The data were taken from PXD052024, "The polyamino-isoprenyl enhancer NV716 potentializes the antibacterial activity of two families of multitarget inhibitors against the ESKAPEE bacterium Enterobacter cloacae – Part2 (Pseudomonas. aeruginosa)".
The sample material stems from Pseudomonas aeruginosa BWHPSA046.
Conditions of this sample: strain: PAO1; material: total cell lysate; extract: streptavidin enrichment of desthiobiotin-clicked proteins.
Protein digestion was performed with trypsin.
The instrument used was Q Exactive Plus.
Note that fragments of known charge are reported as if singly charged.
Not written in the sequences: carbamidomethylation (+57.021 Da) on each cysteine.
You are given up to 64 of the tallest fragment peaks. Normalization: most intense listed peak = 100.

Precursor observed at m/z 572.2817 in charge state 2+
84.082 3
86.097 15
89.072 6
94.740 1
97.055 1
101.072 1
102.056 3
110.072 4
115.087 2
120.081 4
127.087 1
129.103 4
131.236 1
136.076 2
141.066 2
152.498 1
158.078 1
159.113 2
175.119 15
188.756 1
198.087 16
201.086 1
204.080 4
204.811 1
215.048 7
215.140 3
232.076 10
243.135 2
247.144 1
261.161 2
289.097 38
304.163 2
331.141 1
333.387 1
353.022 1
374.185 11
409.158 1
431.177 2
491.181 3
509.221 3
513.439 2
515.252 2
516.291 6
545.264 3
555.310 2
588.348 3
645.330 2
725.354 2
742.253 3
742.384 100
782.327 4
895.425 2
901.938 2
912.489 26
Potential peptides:
  ACGLPEGQGVR	99%
Modifications: only the fixed ones
Elemental formula: C46H78N16O16S
Bond coverage: 6 of 10
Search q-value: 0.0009
From protein: Aconitate hydratase B (acnB, Q9I2V5)
Species: Pseudomonas aeruginosa
Observed mass: 1142.549 Da
Residues whose order the peaks leave open: A1-C2, G7-V10
Peak annotations: 175.119 y1, 516.291 y5, 645.330 y6, 742.384 y7, 912.489 y9, 232.076 b2, 289.097 b3, 725.354 y7-17, 204.080 a2, 331.141 int CGL, 86.097 imm L/I, 101.072 imm Q, 102.056 imm E